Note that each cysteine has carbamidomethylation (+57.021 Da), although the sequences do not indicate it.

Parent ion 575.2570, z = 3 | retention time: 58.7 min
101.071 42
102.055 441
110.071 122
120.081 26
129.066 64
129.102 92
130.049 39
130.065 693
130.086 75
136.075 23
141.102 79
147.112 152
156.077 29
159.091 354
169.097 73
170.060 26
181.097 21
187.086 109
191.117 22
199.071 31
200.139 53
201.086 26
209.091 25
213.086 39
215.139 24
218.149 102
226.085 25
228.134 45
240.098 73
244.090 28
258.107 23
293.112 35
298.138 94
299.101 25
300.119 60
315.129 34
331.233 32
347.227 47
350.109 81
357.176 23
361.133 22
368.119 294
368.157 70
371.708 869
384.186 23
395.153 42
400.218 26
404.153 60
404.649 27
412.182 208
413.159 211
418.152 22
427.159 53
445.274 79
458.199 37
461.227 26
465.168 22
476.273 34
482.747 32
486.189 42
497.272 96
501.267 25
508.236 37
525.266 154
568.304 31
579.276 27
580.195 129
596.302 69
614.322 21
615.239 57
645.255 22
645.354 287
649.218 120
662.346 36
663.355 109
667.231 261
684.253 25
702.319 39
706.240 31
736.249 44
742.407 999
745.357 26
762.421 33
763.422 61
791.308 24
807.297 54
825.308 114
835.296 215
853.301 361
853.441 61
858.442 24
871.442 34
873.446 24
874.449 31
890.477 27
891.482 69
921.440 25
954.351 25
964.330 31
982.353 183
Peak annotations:
immonium E	102.055
immonium H	110.071
y(1)-H2O	129.102
y(1)-NH3	130.086
int(PA-CO)	141.102
y(1)	147.112
immonium W	159.091
int(PA)	169.097
y(2)-H2O	200.139
int(AE)	201.086
int(PD)	213.086
y(2)	218.149
int(NI)	228.134
int(EN)	244.090
int(EPA)	298.138
int(PDS)	300.119
int(AEN)	315.129
y(3)	331.233
b(3)-H2O	350.109
int(ENI)	357.176
b(3)	368.119
y(7)++	371.708
int(PAEN)	412.182
b(7)-H2O++	418.152
b(7)++	427.159
y(4)	445.274
b(4)	465.168
int(PAENI)	525.266
b(5)	580.195
int(PAENIA)	596.302
int(PDSWE)	615.239
y(6)	645.354
b(6)-H2O	649.218
b(6)	667.231
y(7)	742.407
a(7)	825.308
b(7)-H2O	835.296
b(7)	853.301
y(8)-H2O	853.441
y(8)	871.442
a(8)	954.351
b(8)	982.353
ID: DDHPDSWEPAENIAK [confident, 99%]
Molecular formula: C74H106N20O28
Theoretical neutral mass: 1722.7485 Da
Share of listed intensity explained: 69%
Bonds covered: 11 of 14
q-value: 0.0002
Protein match: Chromo domain-containing protein (AXG93_1474s1010, A0A176WCS3)
Location: 153-167
Protein's organism: Marchantia polymorpha
Order taken from the database: D1-H3, A10-E11

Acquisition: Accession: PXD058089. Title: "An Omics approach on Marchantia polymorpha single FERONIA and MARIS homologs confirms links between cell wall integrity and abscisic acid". Organism(s): Marchantia polymorpha. Sample details: run type: fraction series; material: thallus with rhizoids; pooled conditions: Tak-1, Tak-2, Mpfer-1, Mpmri-1; extract: strong cation exchange fractionation; fraction: SCX fraction 5. The protease used was trypsin. Fragmentation was carried out by HCD, with Q Exactive Plus as the instrument.